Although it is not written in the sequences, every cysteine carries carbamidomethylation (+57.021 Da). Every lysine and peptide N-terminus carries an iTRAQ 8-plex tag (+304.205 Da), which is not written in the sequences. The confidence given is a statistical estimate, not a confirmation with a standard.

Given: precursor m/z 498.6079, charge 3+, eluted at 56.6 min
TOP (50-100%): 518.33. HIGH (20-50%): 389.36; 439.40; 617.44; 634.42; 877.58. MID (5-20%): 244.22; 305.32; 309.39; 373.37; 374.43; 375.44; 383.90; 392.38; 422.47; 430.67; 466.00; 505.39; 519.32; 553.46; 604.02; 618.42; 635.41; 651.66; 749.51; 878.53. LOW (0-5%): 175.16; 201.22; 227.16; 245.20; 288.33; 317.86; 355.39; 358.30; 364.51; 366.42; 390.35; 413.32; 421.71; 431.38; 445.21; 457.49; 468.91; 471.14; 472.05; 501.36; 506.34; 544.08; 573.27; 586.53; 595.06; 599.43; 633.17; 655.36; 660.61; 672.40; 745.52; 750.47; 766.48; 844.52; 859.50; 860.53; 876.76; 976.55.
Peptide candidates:
* SLEDQVETLR	firm
Precursor error: -1.4 ppm | Matched intensity: 75% | Neutral mass: 1492.802 Da | Stretches of unproven order: none
Labelled peaks: 175.16 = y1, 288.33 = y2, 389.36 = y3, 518.33 = y4, 617.44 = y5, 309.39 = y5(2+), 745.52 = y6, 373.37 = y6(2+), 860.53 = y7, 392.38 = b1, 505.39 = b2, 634.42 = b3, 749.51 = b4, 877.58 = b5, 439.40 = b5(2+), 976.55 = b6, 553.46 = b7(2+), 604.02 = b8(2+), 599.43 = y5-18, 430.67 = y7(2+) or b5-18(2+), 390.35 = y3 M+1, 506.34 = b2 M+1, 519.32 = y4 M+1, 618.42 = y5 M+1, 635.41 = b3 M+1, 750.47 = b4 M+1, 878.53 = b5 M+1

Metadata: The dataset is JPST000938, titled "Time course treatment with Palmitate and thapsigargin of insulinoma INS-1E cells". In terms of species, the sample is from Rattus rattus. Sample conditions: material: INS-1E insulinoma cells; strain: INS-1E. Proteolysis: trypsin. Instrument and fragmentation method: LTQ Orbitrap Velos, CID. Fragments were measured at unit resolution, so match them within 0.5 m/z.